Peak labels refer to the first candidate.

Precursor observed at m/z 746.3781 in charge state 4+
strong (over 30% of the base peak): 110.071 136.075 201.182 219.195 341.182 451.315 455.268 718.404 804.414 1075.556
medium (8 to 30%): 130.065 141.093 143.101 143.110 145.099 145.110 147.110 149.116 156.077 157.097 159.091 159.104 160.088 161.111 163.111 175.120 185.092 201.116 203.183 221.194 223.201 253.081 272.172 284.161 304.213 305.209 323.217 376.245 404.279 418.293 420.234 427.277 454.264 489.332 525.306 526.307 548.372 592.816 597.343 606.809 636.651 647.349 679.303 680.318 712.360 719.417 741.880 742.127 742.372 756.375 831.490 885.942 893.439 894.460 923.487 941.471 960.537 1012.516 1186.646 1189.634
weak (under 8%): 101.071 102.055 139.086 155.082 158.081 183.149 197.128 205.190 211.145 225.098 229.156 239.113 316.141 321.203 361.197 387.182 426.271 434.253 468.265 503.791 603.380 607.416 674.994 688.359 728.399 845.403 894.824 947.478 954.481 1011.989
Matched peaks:
m/z 451.315: y1+ +K[iTRAQ8plex]
m/z 607.416: y2+ +R
m/z 304.213: y2++
m/z 503.791: y5++ +FHD
m/z 647.349: y7++ +WT
m/z 804.414: y10++ +GQE
m/z 885.942: y11++ +Y
m/z 954.481: y12++ +H
m/z 636.651: y12+++
m/z 1011.989: y13++ +D
m/z 674.994: y13+++
m/z 376.245: b1+ +[iTRAQ8plex]-A
m/z 489.332: b2+ +I
m/z 603.380: b3+ +N
m/z 718.404: b4+ +D
m/z 831.490: b5+ +L
m/z 960.537: b6+ +E
m/z 1075.556: b7+ +D
m/z 606.809: b8++ +H
m/z 845.403: b12++
m/z 741.880: precursor-H2O++++
m/z 742.127: precursor-NH3++++
m/z 101.071: Imm-Q
m/z 102.055: Imm-E
m/z 110.071: Imm-H
m/z 136.075: Imm-Y
m/z 159.091: Imm-W
m/z 742.372: precursor-NH3++++ isotope
Proposed sequence: [iTRAQ8plex]-AINDLEDHYGQEWTFHDRK[iTRAQ8plex]
Estimated probability: 99%
Calculated mass: 2981.4881 Da
Precursor mass error: -1.6 ppm
Cleavages seen: 13 of 18
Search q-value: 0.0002
Stretches of unproven order: G10-E12, W13-T14, F15-D17

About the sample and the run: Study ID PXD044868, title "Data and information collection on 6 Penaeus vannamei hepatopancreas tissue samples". Material from Penaeus vannamei was analysed. Experimental condition: material: hepatopancreas; treatment: white spot syndrome virus infection; time: 12 h post infection. enzyme=trypsin. The experiment used Q Exactive HF as its mass spectrometer.